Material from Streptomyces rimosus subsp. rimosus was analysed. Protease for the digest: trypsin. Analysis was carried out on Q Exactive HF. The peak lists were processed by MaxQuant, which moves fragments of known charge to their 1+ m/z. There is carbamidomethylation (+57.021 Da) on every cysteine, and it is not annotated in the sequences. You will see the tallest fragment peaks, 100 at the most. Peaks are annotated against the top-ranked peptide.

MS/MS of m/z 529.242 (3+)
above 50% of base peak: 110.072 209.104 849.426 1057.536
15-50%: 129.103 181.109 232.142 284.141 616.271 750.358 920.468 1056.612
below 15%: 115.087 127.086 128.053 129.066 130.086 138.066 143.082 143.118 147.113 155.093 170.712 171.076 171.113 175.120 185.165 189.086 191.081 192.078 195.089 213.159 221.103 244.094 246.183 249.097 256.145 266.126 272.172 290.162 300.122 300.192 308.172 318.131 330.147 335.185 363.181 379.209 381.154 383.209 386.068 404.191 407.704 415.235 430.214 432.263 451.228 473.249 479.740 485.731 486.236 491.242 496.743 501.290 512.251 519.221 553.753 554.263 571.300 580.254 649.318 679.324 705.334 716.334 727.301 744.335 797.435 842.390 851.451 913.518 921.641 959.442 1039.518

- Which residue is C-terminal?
  R, that is, arginine.

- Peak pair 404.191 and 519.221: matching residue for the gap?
  With a residue mass of 115.027, aspartate (D) matches the gap of 115.030.

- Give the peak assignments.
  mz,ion
175.120,y1
232.142,y2
404.191,y4
519.221,y5
616.271,y6
744.335,y7
553.753,y11++
266.126,b2
381.154,b3
191.081,b3++
705.334,b7
842.390,b8
485.731,b9++
330.147,y3-NH3
727.301,y7-NH3
249.097,b2-NH3
363.181,int HQP
491.242,int PAGHQ
110.072,imm(H)

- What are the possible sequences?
  HQDVPAGHQPDGDGR, confident, 99%

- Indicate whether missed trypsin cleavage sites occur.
  No missed cleavages.

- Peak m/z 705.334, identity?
  Ion b7 is the peak at m/z 705.334: the first 7 residues (HQDVPAG), charge 1+.